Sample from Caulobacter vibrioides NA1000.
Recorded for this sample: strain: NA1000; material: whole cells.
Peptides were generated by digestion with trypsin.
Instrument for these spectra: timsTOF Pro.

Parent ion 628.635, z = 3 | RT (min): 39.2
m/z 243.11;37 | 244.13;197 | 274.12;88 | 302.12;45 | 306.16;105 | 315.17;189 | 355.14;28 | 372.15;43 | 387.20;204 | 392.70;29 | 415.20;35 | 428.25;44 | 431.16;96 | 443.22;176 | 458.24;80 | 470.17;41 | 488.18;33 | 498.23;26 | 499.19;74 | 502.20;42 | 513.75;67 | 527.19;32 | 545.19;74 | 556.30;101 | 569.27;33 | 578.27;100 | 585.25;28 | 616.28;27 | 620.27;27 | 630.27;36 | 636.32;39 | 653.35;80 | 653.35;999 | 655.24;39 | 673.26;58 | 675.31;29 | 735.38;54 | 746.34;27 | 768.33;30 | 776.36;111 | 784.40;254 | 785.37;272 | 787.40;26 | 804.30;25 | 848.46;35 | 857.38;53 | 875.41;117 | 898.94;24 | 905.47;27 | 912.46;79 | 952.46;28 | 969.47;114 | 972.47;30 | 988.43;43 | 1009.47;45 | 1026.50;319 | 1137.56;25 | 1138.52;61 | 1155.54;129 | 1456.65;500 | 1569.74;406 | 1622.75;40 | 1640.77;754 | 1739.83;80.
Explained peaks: {"306.16": "y2 +MR", "443.22": "y3 +H", "556.30": "y4 +L", "653.35": "y5 +P", "784.40": "y6 +M", "392.70": "y6(2+)", "912.46": "y7 +Q", "969.47": "y8 +G", "1026.50": "y9 +G", "513.75": "y9(2+)", "1155.54": "y10 +E", "578.27": "y10(2+)", "1456.65": "y13 +N(-17.03)GF", "1569.74": "y14 +I", "785.37": "y14(2+)", "1640.77": "y15 +A", "1739.83": "y16 +V", "898.94": "y17(2+) +G", "244.13": "b3 +SGV", "315.17": "b4 +A", "428.25": "b5 +I", "636.32": "y5-17", "952.46": "y8-17", "1009.47": "y9-17", "1138.52": "y10-17", "569.27": "y10-18(2+)", "776.36": "y14-18(2+)", "1622.75": "y15-18", "302.12": "int. N(-17.03)GF", "372.15": "int. EGGQ", "415.20": "int. IN(-17.03)GF", "431.16": "int. N(-17.03)GFE"}
Assignment: SGVAIN(-17.03)GFEGGQMPLHMR
Chance of being right: 0.70
Other possibilities: another sequence or form 0.30
Measured neutral mass: 1882.883 Da